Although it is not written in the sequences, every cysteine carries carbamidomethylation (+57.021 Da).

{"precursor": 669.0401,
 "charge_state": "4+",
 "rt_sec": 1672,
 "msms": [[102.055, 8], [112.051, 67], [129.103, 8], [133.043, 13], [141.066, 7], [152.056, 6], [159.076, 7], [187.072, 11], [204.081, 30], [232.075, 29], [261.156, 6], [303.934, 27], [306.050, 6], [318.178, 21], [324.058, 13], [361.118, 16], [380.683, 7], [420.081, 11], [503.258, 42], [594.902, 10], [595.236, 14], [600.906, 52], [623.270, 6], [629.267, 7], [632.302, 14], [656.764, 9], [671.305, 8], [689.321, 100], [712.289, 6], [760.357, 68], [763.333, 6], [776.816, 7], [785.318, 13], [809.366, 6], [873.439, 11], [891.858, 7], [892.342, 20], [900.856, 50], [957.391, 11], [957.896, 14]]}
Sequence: CAEQGASDKQHQGQCDLAGEGQGGGK (0.90)
Elemental formula: C103H165N37O43S2
Monoisotopic mass: 2672.1303 Da
Precursor error: +0.4 ppm
Taxon: Mus musculus
Observed mass: 2672.131 Da
Order not fixed by the main ion series: C1-A2, Q4-Q14, C15-D16, G21-Q22, G24-K26
Annotation: 102.06: immonium E | 129.10: y1-H2O | 133.04: a1 | 141.07: internal AS-H2O | 159.08: internal AS | 187.07: internal GE | 204.08: a2 | 232.08: b2 | 261.16: y3 | 318.18: y4 | 361.12: b3 | 380.68: y9++ | 503.26: y6 | 600.91: b16+++ | 632.30: y7 | 671.31: y8-H2O | 689.32: y8 | 760.36: y9 | 763.33: b14++ | 873.44: y10 | 891.86: b16-H2O++ | 892.34: b16-NH3++ | 900.86: b16++ | 957.39: b17++ | 957.90: b17++ isotope

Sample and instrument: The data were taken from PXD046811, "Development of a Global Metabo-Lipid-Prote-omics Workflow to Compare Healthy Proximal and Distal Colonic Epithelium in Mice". The specimen is from Mus musculus. Conditions of this sample: genotype: wild type; health: healthy. Digestion was done with trypsin. How were the spectra acquired? On Q Exactive HF-X, using HCD.